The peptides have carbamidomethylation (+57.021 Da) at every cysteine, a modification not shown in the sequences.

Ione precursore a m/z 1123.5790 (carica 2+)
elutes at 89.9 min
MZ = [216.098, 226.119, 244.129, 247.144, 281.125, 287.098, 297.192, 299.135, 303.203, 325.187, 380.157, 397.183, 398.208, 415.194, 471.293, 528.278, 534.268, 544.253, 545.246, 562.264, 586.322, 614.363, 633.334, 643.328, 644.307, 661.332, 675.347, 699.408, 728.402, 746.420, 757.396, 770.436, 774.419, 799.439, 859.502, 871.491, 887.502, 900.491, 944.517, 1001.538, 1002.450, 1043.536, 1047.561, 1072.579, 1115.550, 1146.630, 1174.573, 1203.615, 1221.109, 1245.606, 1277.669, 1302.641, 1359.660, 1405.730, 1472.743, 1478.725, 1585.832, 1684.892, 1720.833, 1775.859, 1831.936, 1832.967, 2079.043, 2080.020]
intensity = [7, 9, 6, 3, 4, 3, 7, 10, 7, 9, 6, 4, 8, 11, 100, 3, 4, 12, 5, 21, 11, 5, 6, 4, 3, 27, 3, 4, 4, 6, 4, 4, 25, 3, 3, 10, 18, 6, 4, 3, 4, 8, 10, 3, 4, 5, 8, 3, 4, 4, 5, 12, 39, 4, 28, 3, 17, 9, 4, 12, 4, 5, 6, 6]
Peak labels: 226.12 -> int. PAG, 244.13 -> int. DK, 247.14 -> int. FV, 287.10 -> b3, 303.20 -> y3, 325.19 -> int. PAGV, 397.18 -> b4-H2O, 415.19 -> b4, 471.29 -> y5, 528.28 -> b11-NH3++, 534.27 -> a5, 544.25 -> b5-H2O, 562.26 -> b5, 586.32 -> y6, 633.33 -> a6, 643.33 -> b6-H2O, 644.31 -> b6-NH3, 661.33 -> b6, 699.41 -> y7, 746.42 -> a7, 757.40 -> b7-NH3, 770.44 -> y8, 774.42 -> b7, 859.50 -> a8, 871.49 -> y9, 887.50 -> b8, 944.52 -> b9, 1001.54 -> b10, 1043.54 -> y11, 1072.58 -> b11, 1174.57 -> y12, 1203.62 -> b12, 1245.61 -> y13, 1302.64 -> y14, 1359.66 -> y15, 1472.74 -> y16, 1585.83 -> y17, 1684.89 -> y18, 1775.86 -> b18
Candidate peptides: {"GNDKFVILGGAMGDTALDPAGVK": "99%"}
Modifications: none; Elemental formula: C98H160N26O32S; Monoisotopic mass: 2245.1413 Da; Cleavages seen: 16 of 22; Species: Paracoccus denitrificans; Neutral mass: 2245.143 Da; Order not fixed by the main ion series: G1-D3, G13-D14, P19-A20, G21-K23

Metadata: The sample was sourced from Paracoccus denitrificans PD1222. Sample details: strain: PD1222; material: cells; time: mid-exponential phase; extract: SDS lysate, tryptic peptides (SP3). Protein digestion was performed with trypsin. The instrument in this experiment was Q Exactive.